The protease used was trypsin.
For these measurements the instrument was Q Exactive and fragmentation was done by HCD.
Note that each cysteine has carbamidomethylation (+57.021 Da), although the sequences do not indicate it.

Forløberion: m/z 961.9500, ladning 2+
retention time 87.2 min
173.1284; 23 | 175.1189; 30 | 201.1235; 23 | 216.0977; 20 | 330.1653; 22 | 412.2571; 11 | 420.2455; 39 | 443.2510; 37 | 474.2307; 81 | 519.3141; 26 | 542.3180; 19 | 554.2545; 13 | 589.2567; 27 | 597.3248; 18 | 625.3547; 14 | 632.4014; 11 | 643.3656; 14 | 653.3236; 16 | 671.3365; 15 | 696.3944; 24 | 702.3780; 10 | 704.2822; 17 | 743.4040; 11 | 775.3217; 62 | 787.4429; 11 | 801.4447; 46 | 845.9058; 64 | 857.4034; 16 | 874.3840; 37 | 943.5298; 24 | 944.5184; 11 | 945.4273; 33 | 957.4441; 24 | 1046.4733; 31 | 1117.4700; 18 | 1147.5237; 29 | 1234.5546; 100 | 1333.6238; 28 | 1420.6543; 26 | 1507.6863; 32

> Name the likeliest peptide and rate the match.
{"TVSQSSVSTTAVADDPSDR": "99%"}

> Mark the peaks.
175.1189 [y1], 474.2307 [y4], 589.2567 [y5], 704.2822 [y6], 775.3217 [y7], 874.3840 [y8], 945.4273 [y9], 1046.4733 [y10], 1147.5237 [y11], 1234.5546 [y12], 1333.6238 [y13], 1420.6543 [y14], 1507.6863 [y15], 201.1235 [b2], 671.3365 [b7-H2O], 173.1284 [a2], 216.0977 [SQ internal]

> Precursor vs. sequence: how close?
Calculated m/z: 961.9505; error: -0.5 ppm.

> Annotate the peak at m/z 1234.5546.
The peak at m/z 1234.5546 is y12: the last 12 residues (STTAVADDPSDR), charge 1+.

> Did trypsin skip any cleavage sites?
There are none.